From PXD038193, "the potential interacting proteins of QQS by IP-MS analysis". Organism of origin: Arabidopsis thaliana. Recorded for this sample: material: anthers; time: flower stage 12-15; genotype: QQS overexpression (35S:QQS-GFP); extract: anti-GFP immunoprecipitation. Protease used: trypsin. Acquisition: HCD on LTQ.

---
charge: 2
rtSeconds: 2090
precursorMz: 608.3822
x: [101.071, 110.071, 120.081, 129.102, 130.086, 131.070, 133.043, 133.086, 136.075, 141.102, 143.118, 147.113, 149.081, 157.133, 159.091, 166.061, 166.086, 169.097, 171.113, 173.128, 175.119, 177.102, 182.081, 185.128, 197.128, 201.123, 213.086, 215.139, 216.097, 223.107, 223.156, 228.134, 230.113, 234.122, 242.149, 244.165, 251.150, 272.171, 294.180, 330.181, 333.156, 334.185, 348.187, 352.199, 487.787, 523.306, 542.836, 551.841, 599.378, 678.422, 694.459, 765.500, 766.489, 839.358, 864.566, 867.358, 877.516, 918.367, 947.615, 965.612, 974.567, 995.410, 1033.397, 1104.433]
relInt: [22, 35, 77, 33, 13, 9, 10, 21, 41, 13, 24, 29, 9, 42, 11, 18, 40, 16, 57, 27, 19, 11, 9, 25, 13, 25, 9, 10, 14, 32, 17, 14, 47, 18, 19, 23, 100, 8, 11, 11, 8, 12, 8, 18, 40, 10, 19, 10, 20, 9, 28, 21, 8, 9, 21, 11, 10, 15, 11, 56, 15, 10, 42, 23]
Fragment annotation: 175.119 [y1]; 272.171 [y2]; 694.459 [y6]; 765.500 [y7]; 864.566 [y8]; 965.612 [y9]; 551.841 [y10++]; 251.150 [b2]; 352.199 [b3]; 542.836 [y10-H2O++]; 334.185 [b3-H2O]; 223.156 [a2]; 599.378 [precursor-H2O++]; 110.071 [imm(H)]
Peptide: LHTVAPLLVPR
Assignment confidence: confident
Precursor error: -0.1 ppm
Bonds covered: 7 of 10
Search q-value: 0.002
Neutral mass: 1214.750 Da
Apparently also in the isolation window: VAAPAQTAVLFK (2+), giving 147.113 [y1]; 171.113 [b2]; 242.149 [b3]; 294.180 [y2]; 678.422 [y6]; 877.516 [y8]; 974.567 [y9]